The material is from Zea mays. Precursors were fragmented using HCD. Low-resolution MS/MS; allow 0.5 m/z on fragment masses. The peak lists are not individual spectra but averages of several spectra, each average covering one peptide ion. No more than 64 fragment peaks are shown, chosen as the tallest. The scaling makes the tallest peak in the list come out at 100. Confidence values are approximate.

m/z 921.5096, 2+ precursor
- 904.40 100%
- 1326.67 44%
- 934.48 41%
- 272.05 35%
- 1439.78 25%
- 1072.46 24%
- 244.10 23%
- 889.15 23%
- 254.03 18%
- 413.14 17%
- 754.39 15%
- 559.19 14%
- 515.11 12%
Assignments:
934.48 y8+
1326.67 y12+
1439.78 y13+
272.05 b3-H2O+
754.39 b8-NH3+
559.19 a6+
Shortlist:
1) TTSILALAHELLGPSYR [toss-up]